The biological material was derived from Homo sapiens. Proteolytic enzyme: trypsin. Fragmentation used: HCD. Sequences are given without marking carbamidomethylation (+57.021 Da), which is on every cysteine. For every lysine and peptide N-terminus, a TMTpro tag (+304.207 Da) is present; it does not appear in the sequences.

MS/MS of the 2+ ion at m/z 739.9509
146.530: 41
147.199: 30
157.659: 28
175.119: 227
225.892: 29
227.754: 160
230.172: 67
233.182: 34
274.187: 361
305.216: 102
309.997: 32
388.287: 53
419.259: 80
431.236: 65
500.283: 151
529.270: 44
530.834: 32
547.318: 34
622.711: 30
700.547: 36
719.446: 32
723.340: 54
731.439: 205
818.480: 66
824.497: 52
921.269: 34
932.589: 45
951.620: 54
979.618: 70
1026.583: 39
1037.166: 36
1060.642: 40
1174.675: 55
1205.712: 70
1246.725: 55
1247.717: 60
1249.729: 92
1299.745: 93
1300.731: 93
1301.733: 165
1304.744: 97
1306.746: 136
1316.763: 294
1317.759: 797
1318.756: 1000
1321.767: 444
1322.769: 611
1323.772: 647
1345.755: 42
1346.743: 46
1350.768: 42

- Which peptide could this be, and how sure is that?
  {"NQKPEVR": "98%"}

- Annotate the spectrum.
  274.187 is y2 | 175.119 is y1 | 731.439 is precursor-NH3++ | 500.283 is y4 | 305.216 is cleaved tag | 419.259 is b1 | 979.618 is b3 | 1205.712 is b5 | 951.620 is a3 | 932.589 is y5 | 1060.642 is y6 | 547.318 is b2

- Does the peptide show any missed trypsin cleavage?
  None.